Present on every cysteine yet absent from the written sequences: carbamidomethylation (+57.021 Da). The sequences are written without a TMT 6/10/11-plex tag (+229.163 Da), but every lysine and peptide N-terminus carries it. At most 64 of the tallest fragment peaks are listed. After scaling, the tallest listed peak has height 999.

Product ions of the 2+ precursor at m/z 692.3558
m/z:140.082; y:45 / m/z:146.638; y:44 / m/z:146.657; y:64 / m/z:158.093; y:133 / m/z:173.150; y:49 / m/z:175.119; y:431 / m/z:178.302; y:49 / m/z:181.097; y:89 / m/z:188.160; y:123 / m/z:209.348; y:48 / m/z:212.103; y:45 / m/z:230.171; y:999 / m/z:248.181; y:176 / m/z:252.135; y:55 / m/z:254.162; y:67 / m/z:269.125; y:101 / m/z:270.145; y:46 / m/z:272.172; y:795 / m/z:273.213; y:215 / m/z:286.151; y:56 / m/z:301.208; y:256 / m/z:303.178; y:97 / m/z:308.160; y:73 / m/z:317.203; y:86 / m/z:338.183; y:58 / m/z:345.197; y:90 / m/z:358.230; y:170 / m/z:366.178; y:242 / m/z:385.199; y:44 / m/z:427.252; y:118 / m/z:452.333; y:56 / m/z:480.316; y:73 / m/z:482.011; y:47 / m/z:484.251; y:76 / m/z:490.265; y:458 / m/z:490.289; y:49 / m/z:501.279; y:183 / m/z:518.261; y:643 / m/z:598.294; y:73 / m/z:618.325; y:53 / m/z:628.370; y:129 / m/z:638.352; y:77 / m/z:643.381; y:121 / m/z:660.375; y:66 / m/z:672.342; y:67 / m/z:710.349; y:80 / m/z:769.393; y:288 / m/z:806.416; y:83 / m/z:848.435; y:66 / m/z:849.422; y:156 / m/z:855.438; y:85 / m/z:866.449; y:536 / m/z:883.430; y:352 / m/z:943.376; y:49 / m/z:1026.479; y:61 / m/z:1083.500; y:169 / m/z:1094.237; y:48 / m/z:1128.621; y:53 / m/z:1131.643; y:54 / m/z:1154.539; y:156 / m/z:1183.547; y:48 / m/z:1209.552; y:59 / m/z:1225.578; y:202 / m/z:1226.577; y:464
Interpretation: AGCPPGNPTAGR - very strong, 99%
PTMs: only the fixed ones; Formula: C54[13C]4H95N18[15N]O18S; Calculated monoisotopic mass: 1382.6928 Da; Precursor error: +3.1 ppm; Explained intensity: 61%; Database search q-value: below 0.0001; Protein: Tryptophan--tRNA ligase, cytoplasmic (Wars1, P32921); Residues: 64-75; Precursor neutral mass: 1382.697 Da
Fragment assignments:
175.119,y1
303.178,y3
501.279,y5
672.342,y7
385.199,y8(2+)
866.449,y9
1026.479,y10
1083.500,y11
301.208,b1
358.230,b2
518.261,b3
769.393,b6
883.430,b7
158.093,y1-NH3
286.151,y3-NH3
484.251,y5-NH3
598.294,y6-NH3
848.435,y9-H2O
849.422,y9-NH3
273.213,a1
490.265,a3
855.438,a7
212.103,internal-NP
252.135,internal-PPG
269.125,internal-PGN
270.145,internal-PTA
366.178,internal-PPGN
230.171,cleaved tag

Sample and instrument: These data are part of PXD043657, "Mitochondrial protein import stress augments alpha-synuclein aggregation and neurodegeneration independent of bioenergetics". Sample source (organism): Mus musculus. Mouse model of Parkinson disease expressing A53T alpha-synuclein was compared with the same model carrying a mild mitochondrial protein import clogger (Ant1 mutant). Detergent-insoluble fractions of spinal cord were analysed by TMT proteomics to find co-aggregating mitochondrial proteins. Sample conditions: material: spinal cord, Triton X-100 insoluble fraction; extract: 0.5% Triton X-100 insoluble fraction. Proteins were subjected to digestion with trypsin. Spectrometer: Orbitrap Fusion Lumos.